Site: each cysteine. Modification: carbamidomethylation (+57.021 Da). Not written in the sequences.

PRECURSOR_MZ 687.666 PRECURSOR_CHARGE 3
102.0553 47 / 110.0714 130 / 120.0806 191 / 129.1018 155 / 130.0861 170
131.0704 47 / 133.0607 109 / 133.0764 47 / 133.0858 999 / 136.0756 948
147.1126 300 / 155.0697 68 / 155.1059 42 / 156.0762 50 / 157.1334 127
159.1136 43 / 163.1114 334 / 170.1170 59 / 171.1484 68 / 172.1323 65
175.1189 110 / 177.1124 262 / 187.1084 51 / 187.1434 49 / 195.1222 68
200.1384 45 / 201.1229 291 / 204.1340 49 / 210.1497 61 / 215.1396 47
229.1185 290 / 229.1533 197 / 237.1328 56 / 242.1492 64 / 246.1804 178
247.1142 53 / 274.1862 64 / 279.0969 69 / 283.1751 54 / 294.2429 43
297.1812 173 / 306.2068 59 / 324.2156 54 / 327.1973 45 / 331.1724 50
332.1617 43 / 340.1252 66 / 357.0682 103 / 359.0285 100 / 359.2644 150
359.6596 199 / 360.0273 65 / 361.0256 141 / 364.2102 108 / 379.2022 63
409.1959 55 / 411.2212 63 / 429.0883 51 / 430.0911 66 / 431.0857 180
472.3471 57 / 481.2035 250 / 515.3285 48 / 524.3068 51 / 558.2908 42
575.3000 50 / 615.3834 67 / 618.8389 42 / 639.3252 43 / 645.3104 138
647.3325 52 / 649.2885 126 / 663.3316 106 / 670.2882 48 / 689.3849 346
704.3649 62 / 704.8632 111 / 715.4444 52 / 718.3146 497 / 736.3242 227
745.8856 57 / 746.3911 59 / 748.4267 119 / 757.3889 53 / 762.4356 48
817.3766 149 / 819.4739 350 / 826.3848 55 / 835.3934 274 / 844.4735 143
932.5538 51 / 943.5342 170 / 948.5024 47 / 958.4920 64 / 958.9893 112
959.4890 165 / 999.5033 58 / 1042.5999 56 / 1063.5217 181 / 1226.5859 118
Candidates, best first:
1. HVEDPASVYDEAM[+15.9949]ELIVK 99%
PTMs: oxidation on M13; Formula: C90H141N21O32S; Monoisotopic mass: 2059.9772 Da; Matched intensity: 37%; Source protein: Serine/threonine-protein kinase RIO2 (RIOK2, Q9BVS4); Position in protein: 201-218
Matched peaks: 136.0756 [immonium Y], 718.3146 [b7-H2O], 147.1126 [y1], 835.3934 [b8], 481.2035 [b4], 736.3242 [b7], 359.6596 [b7-H2O^2], 229.1533 [y2-NH3], 1063.5217 [y9], 246.1804 [y2], 130.0861 [y1-NH3], 129.1018 [y1-H2O], 359.2644 [y3], 817.3766 [b8-H2O], 110.0714 [immonium H], 649.2885 [b6], 748.4267 [y6], 1226.5859 [y10], 663.3316 [y11^2], 472.3471 [y4], 237.1328 [b2], 409.1959 [b8-H2O^2], 102.0553 [immonium E], 948.5024 [y8]

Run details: Species sampled: Homo sapiens. Sample details: extract: multidrug inhibitor bead kinase enrichment; method: 2 m monolithic silica-C18 column, Q Exactive. Precursor fragmentation: HCD.